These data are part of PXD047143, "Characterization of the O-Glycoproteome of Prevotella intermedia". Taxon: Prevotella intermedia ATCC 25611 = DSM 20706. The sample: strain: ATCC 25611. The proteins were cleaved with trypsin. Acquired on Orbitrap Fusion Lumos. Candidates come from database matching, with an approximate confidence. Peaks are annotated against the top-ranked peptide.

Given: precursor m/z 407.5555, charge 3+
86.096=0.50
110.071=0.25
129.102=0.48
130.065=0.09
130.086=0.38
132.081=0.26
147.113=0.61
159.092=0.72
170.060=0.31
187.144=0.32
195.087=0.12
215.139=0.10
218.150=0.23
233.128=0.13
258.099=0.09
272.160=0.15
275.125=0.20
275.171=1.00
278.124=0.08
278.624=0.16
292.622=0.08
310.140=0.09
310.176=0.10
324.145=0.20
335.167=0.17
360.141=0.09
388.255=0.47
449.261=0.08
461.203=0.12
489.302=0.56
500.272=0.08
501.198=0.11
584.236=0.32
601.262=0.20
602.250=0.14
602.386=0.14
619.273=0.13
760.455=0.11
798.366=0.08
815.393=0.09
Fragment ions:
147.11: y1
218.15: y2
275.17: y3
388.26: y4
489.30: y5
602.39: y6
760.46: y8
449.26: y9 2+
324.15: b2
461.20: b3
619.27: b5
310.14: b5 2+
129.10: y1-H2O
130.09: y1-NH3
601.26: b5-H2O
815.39: b7-H2O
187.14: internal-TL-CO
195.09: internal-HG
215.14: internal-TL
272.16: internal-GTL
275.13: internal-HH
86.10: imm(L/I)
110.07: imm(H)
159.09: imm(W)
Best match: WHHGTLTIGAK
Confidence: 0.99
Also possible: n/a
Modifications: none
Elemental formula: C56H85N17O14
Neutral mass: 1219.645 Da